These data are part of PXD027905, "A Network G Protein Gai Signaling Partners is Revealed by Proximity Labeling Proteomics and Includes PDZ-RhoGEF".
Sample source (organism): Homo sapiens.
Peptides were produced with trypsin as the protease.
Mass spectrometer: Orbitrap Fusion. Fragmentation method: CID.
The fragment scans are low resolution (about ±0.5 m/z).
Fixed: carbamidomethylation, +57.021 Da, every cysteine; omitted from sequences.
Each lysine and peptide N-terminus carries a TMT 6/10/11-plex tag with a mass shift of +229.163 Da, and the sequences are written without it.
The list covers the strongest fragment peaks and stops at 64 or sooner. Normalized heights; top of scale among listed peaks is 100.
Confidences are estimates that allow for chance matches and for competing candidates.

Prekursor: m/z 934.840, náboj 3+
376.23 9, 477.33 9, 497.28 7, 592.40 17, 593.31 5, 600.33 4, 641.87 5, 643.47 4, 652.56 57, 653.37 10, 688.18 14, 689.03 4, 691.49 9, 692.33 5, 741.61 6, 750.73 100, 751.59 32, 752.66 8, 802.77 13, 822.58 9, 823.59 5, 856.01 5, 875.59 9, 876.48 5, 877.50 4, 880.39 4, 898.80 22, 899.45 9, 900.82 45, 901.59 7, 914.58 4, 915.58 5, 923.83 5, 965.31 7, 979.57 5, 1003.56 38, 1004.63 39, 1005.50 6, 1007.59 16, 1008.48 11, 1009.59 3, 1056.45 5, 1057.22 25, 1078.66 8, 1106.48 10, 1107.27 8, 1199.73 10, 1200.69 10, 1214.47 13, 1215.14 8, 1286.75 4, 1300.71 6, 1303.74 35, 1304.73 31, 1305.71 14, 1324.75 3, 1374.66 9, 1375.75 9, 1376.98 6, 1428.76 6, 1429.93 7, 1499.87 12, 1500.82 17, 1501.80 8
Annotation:
mz,ion
376.23,y1
477.33,y2
592.40,y3
691.49,y4
822.58,y5
1007.59,y7
1078.66,y8
1303.74,y10
652.56,y10^2
1374.66,y11
688.18,y11^2
802.77,y13^2
900.82,y15^2
875.59,b7
1003.56,b8
1199.73,b10
1300.71,b11
1428.76,b12
1499.87,b13
750.73,b13^2
898.80,b16^2
1106.48,b20^2
1214.47,b22^2
1286.75,y10-NH3
641.87,b11-H2O^2
741.61,b13-H2O^2
593.31,y3 13C
692.33,y4 13C
823.59,y5 13C
876.48,b7 13C
1008.48,y7 13C
1304.73,y10 13C
1375.75,y11 13C
Proposed sequence: TVTSGSIQPVTQAPQAGQMVDTK
Conf.: secure, 99%
Also possible: none close
Monoisotopic mass: 2801.4999 Da
Protein: Rab11 family-interacting protein 5 (RAB11FIP5, Q9BXF6)
Protein positions: 561-583
Species: Homo sapiens
Neutral mass: 2801.498 Da
Residues whose order the peaks leave open: T1-I7, P9-V10, P14-Q15, G17-Q18